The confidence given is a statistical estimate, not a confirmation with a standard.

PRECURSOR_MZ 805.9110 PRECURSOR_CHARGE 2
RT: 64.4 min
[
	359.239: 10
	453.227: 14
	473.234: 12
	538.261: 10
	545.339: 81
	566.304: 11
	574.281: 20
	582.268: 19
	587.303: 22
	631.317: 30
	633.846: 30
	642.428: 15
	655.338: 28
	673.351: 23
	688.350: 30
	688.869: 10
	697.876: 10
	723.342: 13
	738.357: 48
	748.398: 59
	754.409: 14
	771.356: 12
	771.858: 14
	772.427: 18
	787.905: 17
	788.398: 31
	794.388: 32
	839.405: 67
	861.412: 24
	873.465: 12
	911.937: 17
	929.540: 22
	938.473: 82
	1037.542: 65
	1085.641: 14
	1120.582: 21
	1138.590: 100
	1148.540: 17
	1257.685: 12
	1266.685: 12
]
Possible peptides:
* DTQKTVVTGVEMFR | confident
PTMs: none | Elemental formula: C69H115N19O23S | Calculated monoisotopic mass: 1609.8134 Da | Precursor error: -3.7 ppm | Share of listed intensity explained: 59% | Bond coverage: 10 of 13 | Order not shown by the fragments: G9-V10, M12-R14
Peaks accounted for:
| m/z | ion |
|---|---|
| 453.227 | y3 |
| 473.234 | b4 |
| 574.281 | b5 |
| 582.268 | y4 |
| 633.846 | y11^2+ |
| 655.338 | b6-18 |
| 673.351 | b6 |
| 688.869 | y12-18^2+ |
| 697.876 | y12^2+ |
| 738.357 | y6 |
| 748.398 | y13^2+ |
| 754.409 | b7-18 |
| 839.405 | y7 |
| 873.465 | b8 |
| 938.473 | y8 |
| 1037.542 | y9 |
| 1120.582 | y10-18 |
| 1138.590 | y10 |
| 1266.685 | y11 |

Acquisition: enzyme=trypsin. The measurements used LTQ Orbitrap Velos as the mass spectrometer and CID for fragmentation.